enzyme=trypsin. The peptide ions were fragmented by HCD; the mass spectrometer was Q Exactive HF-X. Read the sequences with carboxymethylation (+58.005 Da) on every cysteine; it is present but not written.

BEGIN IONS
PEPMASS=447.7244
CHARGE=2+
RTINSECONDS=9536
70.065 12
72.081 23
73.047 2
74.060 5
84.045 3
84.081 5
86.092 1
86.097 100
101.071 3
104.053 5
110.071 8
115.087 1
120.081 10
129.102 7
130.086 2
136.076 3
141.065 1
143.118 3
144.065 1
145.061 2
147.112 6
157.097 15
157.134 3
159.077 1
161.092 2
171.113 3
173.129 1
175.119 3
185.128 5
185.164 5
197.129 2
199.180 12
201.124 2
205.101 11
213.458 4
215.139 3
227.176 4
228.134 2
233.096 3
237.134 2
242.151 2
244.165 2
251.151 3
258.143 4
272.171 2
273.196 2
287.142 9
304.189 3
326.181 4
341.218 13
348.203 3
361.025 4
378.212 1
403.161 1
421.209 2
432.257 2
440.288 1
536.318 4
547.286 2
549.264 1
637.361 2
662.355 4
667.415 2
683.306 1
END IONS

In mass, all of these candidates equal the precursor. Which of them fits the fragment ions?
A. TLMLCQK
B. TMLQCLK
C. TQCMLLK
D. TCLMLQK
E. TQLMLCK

Select B (TMLQCLK). Matching b and y ions: 3 for A, 5 for B, 1 for C, 1 for D and 2 for E.

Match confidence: probable
Fragment matches: 74.06 a1; 84.05 imm(Q-NH3); 84.08 imm(K-NH3); 86.10 imm(L/I); 101.07 imm(Q); 104.05 imm(M); 129.10 y1-H2O; 130.09 y1-NH3; 147.11 y1; 205.10 a2; 233.10 b2; 403.16 internal LQC; 421.21 y3; 549.26 y4; 662.36 y5